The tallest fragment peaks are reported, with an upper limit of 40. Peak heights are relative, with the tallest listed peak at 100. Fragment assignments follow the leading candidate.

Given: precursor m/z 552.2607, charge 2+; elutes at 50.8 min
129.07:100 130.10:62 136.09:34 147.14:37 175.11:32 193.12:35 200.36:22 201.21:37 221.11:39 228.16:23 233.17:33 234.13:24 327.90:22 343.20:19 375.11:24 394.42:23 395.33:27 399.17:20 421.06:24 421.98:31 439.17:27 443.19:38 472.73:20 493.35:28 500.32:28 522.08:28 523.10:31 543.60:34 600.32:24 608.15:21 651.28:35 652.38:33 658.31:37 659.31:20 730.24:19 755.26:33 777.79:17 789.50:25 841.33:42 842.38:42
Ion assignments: {"175.11": "y1", "608.15": "y6", "201.21": "b2", "399.17": "b4", "755.26": "b8", "543.60": "parent-H2O++"}
Best match: EATPPVGCSSR
ID confidence: 0.98
Formula: C44H74N14O17S | Explained intensity: 14% | Stretches of unproven order: E1-A2, T3-P4, V6-C8

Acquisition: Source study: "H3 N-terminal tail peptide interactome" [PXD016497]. The origin of the sample is Xenopus laevis. Streptavidin beads carrying biotinylated H3.3 tail peptides incubated with interphase or mitotic egg extracts, washed, on-bead trypsin/LysC digestion, C18 StageTip desalting; RSLCnano nanoLC coupled to an Orbitrap Fusion Tribrid; Sequest HF search (Proteome Discoverer). Peptides were produced with trypsin as the protease. Fragmentation = HCD. The fragment scans are low resolution (about ±0.5 m/z).